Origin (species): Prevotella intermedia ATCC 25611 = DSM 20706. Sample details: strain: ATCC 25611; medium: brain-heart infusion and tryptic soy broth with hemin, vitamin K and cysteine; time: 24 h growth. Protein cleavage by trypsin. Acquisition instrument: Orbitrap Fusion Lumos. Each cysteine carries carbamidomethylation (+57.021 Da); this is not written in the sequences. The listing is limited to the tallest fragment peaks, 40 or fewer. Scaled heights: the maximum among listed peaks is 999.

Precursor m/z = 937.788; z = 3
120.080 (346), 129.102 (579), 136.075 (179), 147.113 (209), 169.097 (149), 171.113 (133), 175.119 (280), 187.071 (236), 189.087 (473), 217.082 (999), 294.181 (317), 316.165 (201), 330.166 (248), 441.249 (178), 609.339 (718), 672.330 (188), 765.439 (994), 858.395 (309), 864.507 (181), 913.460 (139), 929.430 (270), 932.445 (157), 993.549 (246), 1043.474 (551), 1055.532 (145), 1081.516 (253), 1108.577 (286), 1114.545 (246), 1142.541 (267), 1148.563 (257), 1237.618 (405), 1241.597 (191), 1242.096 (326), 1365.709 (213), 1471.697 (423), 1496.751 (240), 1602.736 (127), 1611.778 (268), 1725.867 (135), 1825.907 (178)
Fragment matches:
- 175.12: y1+ +R
- 765.44: y6+
- 864.51: y7+ +V
- 993.55: y8+ +E
- 1108.58: y9+ +D
- 1237.62: y10+ +E
- 1365.71: y11+ +K
- 1496.75: y12+ +M
- 1611.78: y13+ +D
- 1825.91: y15+ +TL
- 913.46: y15++
- 1055.53: y18++ +ANV
- 1148.56: y20++ +GE
- 1241.60: y22++ +GE
- 217.08: b2+ +SE
- 330.17: b3+ +L
- 189.09: a2+
- 169.10: int. PA
- 171.11: int. LG
- 187.07: int. GE
- 316.17: int. PAF
- 120.08: imm F
- 1242.10: y22++ iso1
Leading candidate: SELGEGEANVTLDMKEDEVPAFFKR - confident
Matched intensity: 58%